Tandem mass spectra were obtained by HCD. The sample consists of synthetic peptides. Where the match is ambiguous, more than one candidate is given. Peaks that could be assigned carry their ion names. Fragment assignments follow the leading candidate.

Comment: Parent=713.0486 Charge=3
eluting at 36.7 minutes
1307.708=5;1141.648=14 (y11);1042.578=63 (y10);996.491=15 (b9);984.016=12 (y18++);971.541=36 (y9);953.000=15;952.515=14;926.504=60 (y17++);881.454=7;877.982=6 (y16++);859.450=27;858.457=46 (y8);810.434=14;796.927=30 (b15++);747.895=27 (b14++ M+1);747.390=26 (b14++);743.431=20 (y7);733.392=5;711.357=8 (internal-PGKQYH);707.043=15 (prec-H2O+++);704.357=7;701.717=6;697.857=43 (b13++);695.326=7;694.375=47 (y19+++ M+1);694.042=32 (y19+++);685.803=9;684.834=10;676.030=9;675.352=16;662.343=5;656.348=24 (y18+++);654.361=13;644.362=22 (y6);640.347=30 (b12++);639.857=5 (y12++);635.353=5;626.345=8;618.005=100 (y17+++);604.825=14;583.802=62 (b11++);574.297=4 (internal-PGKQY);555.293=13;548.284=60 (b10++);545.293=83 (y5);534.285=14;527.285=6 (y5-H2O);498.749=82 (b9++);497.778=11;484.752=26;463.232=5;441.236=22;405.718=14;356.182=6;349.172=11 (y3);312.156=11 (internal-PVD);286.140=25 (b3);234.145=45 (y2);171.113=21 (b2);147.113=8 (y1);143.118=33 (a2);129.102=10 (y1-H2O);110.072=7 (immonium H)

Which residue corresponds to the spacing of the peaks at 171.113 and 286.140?
gap=115.027; residue=aspartate (D); residue mass=115.027

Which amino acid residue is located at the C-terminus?
K, lysine.

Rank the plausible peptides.
#1 GLDPGKQYHVAIDVVPVDSK - secure, 99%